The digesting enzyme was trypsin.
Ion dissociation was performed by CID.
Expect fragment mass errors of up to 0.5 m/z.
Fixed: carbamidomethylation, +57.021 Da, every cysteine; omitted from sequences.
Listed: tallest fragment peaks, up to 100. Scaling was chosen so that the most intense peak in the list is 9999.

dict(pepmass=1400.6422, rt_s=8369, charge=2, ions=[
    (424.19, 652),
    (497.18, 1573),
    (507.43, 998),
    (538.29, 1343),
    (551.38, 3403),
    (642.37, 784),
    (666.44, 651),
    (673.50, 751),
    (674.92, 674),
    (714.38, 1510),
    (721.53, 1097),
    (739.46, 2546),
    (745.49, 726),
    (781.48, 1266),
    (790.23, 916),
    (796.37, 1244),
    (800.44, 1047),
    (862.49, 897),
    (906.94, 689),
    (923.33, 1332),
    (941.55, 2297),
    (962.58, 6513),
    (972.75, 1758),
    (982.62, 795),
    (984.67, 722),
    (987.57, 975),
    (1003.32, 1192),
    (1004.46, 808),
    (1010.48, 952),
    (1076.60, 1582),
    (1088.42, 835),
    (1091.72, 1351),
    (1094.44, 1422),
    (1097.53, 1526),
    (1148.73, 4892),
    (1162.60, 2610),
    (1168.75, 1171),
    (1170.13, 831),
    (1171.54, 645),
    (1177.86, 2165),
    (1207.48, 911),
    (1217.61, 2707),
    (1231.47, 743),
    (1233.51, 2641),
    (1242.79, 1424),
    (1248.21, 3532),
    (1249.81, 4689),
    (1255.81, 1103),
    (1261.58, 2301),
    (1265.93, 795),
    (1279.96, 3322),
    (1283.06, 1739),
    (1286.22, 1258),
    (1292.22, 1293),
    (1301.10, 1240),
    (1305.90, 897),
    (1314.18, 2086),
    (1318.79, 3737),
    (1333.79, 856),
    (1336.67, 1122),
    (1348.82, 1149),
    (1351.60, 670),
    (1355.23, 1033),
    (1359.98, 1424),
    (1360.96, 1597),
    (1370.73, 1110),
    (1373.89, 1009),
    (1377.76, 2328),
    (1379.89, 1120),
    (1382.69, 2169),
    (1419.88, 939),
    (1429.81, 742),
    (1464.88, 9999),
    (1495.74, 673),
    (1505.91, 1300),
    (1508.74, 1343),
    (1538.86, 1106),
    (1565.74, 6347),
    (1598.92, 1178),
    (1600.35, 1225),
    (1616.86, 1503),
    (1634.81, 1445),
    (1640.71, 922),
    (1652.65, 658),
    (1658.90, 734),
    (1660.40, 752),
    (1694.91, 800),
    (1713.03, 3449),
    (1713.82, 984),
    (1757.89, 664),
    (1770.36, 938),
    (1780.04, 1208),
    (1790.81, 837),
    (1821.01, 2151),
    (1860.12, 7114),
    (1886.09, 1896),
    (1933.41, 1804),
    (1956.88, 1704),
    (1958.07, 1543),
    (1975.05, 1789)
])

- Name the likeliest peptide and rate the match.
  ELGEYFSDFFTSQTGETFYPHVAK [secure]

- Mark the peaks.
  551.38: y5; 714.38: y6; 721.53: b6-H2O; 739.46: b6; 941.55: b8; 962.58: y8; 1088.42: b9; 1091.72: y9; 1148.73: y10; 1217.61: b10-H2O; 1249.81: y11; 1279.96: y22++; 1318.79: b11-H2O; 1336.67: b11; 1377.76: y12; 1464.88: y13; 1565.74: y14; 1634.81: b14-H2O; 1652.65: b14; 1694.91: y15-H2O; 1713.03: y15; 1821.01: b16-H2O; 1860.12: y16; 1975.05: y17